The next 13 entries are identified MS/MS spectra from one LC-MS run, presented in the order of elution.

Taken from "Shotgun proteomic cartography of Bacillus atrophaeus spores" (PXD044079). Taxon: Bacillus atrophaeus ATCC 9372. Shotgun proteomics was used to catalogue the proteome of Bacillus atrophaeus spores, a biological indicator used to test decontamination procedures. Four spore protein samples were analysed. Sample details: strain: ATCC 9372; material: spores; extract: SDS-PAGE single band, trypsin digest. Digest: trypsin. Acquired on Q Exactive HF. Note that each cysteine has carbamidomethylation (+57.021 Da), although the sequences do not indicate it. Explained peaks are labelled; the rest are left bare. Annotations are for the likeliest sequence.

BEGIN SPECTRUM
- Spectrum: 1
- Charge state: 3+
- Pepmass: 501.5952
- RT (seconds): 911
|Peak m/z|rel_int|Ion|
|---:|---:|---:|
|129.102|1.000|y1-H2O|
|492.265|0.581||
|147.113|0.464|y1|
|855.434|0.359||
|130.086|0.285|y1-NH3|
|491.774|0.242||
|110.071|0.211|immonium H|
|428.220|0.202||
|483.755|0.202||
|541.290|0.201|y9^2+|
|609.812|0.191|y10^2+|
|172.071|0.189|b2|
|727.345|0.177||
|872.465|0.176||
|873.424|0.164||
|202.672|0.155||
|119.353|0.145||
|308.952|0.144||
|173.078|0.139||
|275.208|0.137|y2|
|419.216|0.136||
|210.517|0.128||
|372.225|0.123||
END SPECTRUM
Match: GNIHTGRFDETKK (probable)

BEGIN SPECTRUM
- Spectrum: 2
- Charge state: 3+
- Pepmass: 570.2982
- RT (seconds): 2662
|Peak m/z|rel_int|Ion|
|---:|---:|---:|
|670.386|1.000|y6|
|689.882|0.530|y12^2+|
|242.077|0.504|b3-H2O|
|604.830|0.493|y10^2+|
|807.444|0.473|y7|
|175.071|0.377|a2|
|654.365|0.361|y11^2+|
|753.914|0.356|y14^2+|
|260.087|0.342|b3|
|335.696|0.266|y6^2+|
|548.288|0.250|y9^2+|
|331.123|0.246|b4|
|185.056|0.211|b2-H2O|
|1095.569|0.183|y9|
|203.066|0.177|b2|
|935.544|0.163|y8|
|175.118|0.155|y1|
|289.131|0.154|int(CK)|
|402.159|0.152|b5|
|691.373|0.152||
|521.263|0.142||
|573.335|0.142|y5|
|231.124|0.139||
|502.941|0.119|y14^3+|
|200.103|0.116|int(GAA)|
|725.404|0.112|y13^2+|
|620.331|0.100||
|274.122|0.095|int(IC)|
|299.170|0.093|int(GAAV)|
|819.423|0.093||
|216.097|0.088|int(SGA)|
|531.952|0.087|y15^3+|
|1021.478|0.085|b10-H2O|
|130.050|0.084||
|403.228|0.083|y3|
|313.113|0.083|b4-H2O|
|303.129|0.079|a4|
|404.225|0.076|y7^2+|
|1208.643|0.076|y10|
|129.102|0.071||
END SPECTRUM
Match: DSGAAVICKHPGIVER (secure)

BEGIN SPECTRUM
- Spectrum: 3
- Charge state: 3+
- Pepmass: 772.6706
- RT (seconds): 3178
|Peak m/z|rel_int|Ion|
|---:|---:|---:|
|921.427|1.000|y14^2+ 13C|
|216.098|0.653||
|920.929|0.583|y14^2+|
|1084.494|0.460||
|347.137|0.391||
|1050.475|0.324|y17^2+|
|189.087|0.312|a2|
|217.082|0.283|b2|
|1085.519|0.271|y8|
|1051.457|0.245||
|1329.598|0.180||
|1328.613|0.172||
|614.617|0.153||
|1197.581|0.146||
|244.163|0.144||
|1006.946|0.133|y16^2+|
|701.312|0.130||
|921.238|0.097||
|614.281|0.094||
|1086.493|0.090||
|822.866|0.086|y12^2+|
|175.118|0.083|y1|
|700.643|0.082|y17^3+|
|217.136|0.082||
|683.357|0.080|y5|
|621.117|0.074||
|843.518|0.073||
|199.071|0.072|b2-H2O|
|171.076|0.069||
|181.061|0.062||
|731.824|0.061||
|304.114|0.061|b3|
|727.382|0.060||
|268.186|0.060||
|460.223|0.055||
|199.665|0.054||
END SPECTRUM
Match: SESGDPVQCRDECLHELER (probable)

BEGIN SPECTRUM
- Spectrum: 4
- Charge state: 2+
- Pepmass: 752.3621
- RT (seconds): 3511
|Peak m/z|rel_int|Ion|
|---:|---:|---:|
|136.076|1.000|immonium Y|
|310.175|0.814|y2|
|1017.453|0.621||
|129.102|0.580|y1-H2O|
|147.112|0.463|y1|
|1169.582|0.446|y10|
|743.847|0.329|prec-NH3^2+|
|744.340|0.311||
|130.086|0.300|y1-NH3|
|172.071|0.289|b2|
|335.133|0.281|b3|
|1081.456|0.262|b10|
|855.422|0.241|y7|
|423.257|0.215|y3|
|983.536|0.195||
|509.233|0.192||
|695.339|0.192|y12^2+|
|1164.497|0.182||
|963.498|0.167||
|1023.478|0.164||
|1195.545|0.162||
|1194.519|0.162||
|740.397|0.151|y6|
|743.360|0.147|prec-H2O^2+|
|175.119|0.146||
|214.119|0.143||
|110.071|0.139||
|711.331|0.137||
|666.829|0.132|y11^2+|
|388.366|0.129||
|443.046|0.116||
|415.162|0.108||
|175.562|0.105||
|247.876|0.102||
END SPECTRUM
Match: NGYGEKDMSVLYK (secure)

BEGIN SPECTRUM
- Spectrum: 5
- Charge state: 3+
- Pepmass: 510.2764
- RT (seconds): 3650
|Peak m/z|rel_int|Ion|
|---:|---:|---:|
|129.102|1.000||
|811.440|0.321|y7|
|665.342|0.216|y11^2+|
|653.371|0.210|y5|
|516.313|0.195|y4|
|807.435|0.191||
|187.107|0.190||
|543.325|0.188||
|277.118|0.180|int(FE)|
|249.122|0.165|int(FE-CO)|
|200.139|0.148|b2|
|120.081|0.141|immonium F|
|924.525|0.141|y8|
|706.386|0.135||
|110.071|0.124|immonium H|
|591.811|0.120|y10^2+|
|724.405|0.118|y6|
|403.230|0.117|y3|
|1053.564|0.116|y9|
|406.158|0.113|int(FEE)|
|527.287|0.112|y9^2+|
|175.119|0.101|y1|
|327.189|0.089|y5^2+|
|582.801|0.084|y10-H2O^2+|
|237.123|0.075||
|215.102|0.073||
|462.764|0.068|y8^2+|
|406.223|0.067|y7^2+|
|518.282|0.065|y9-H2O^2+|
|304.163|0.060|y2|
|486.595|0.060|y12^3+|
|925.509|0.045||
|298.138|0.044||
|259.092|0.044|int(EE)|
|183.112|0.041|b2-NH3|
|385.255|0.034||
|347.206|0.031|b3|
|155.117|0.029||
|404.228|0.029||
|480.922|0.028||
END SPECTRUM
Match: AKFEELSAHLVER (secure)
Probable co-eluting peptide: DVTYSAPLR, charge 2, m/z 511.27; its peaks: b2 at 215.10 | y3 at 385.26 | y5 at 543.33 | y6 at 706.39 | y7 at 807.44

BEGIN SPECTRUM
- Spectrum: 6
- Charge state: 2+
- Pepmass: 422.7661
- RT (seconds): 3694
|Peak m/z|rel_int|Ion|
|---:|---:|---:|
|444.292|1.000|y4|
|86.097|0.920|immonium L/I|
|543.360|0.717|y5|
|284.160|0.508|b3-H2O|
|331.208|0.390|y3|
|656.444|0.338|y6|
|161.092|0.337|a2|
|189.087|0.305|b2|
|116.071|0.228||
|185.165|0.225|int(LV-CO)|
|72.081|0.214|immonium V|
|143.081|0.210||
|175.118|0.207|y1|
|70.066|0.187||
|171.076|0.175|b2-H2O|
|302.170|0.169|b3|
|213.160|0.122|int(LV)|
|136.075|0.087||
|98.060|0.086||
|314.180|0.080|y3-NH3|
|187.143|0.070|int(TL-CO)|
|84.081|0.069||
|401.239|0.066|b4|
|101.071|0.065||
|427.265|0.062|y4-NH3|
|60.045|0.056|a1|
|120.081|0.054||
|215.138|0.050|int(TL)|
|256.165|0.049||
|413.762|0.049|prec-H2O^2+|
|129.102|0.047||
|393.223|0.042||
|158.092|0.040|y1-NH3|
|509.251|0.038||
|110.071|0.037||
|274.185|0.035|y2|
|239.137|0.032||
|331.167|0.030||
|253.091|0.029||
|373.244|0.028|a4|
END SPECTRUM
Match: STLVIGVR (secure)

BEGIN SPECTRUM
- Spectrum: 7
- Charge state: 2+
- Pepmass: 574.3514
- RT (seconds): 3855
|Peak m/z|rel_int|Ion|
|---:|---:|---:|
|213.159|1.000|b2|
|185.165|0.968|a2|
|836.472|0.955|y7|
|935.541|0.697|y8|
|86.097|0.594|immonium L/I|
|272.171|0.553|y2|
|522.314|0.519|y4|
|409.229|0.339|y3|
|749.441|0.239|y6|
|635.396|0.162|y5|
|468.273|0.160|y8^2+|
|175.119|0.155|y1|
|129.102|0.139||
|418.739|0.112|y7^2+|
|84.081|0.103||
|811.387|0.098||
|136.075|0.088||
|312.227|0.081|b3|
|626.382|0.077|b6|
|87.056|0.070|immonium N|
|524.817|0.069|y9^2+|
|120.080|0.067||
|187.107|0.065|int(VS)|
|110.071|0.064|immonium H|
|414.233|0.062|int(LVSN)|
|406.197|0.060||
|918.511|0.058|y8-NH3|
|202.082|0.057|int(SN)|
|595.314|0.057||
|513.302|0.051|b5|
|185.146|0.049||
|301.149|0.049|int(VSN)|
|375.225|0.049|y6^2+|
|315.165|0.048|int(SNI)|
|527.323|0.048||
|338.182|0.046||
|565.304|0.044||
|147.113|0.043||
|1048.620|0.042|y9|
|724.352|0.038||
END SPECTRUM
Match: VLVSNILHPR (secure)

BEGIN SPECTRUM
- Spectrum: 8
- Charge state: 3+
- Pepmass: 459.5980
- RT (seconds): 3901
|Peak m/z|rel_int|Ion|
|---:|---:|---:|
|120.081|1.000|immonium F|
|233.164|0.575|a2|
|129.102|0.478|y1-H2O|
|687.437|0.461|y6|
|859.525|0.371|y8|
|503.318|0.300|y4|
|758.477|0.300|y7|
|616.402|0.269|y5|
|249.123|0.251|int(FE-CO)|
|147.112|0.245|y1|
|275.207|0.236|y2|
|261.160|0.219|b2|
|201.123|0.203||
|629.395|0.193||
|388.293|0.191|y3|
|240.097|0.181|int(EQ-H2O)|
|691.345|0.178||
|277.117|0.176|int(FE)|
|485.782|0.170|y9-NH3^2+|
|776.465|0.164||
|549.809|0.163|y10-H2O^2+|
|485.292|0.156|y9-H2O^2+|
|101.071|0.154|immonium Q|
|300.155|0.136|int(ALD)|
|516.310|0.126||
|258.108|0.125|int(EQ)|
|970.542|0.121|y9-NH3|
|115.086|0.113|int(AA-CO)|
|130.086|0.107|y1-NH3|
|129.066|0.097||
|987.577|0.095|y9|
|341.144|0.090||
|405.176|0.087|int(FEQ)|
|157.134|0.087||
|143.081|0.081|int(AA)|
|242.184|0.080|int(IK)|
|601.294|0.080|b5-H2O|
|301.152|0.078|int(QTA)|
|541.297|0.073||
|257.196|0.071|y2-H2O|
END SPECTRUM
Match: IFEQTAALDIKK (secure)

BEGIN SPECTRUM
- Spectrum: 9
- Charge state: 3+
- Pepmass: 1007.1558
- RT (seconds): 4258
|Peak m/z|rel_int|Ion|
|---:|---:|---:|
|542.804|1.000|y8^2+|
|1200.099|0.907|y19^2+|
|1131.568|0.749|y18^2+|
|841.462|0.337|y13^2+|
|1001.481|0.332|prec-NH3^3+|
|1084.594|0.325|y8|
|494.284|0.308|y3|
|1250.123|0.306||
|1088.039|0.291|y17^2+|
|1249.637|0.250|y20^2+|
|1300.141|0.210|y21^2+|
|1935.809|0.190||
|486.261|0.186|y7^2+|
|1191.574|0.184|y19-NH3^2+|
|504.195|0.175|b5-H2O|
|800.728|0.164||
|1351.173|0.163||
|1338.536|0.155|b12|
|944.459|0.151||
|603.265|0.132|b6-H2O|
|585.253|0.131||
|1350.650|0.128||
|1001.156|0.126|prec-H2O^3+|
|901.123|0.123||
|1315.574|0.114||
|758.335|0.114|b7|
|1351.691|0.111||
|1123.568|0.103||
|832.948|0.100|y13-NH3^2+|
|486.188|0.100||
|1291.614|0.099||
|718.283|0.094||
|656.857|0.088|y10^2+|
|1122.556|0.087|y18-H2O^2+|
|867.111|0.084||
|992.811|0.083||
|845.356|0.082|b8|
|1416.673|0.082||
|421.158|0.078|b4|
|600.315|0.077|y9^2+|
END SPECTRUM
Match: GMMTTVHSYTNDQQILDLPHKDYRR (probable)

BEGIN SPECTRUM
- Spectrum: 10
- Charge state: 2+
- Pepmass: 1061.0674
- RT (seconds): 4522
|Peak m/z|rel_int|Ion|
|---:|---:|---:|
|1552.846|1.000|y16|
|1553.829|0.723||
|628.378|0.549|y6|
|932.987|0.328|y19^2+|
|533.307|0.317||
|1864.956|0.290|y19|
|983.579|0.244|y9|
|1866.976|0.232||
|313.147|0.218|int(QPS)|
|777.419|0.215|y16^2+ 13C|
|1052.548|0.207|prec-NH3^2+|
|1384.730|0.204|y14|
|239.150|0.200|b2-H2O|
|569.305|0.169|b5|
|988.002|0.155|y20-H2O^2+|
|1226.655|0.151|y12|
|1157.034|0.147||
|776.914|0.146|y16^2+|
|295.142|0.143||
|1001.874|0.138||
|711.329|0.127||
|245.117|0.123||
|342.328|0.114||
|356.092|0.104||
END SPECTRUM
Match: KQPSQPASAAGDIEIPVTGVR (probable)

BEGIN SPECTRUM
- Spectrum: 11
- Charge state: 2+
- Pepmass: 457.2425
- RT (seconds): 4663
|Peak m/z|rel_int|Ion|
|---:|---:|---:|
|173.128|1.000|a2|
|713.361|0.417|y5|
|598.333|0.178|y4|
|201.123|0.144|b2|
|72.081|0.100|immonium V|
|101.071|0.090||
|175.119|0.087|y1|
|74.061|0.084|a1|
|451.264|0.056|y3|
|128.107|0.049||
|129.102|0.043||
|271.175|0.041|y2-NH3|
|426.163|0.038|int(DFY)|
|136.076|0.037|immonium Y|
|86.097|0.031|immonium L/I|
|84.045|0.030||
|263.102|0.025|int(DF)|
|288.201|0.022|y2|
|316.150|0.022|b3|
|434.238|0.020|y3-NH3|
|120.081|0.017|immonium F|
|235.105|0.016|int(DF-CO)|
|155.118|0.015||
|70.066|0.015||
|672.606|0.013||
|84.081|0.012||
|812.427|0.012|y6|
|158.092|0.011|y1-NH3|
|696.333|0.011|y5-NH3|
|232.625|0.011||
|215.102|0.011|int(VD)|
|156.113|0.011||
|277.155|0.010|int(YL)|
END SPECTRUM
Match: TVDFYLR (secure)

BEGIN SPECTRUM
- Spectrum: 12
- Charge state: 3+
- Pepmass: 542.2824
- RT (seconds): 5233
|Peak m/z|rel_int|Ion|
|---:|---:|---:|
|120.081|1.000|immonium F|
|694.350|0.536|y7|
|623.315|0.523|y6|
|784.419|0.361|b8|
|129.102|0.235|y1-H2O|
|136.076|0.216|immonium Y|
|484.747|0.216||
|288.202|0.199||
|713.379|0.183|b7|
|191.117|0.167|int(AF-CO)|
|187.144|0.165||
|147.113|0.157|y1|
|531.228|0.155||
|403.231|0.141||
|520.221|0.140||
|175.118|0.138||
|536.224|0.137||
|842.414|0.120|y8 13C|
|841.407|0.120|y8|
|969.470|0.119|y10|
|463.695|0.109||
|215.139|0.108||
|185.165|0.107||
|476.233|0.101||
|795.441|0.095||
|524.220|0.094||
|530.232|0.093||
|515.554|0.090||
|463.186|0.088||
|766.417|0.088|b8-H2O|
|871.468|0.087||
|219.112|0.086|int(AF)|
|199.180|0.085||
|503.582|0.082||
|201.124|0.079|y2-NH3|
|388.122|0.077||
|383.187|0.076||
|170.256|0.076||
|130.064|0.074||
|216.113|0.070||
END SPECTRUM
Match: KDIDALGAFAANYGAK (probable)

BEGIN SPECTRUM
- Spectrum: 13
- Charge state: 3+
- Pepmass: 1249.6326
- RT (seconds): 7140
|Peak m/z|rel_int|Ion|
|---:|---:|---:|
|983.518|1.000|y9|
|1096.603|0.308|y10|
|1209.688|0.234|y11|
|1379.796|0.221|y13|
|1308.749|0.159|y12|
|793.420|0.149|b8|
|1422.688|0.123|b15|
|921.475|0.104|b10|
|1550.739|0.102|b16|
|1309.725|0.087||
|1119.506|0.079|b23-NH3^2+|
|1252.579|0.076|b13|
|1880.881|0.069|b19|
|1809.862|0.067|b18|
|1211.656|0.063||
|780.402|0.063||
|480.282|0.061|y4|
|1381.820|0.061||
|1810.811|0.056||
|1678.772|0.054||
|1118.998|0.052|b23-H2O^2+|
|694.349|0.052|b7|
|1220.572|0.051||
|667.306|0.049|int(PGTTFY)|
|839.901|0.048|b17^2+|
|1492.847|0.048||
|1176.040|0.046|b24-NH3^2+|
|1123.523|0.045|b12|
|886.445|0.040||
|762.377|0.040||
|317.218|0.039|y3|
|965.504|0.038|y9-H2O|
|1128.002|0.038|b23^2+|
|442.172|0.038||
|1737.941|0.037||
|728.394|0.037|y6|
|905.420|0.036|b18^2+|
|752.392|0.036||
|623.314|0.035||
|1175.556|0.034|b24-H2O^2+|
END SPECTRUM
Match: AVSADHLVGASDEGIQQMAESGTIAVLLPGTTFYLGK (secure)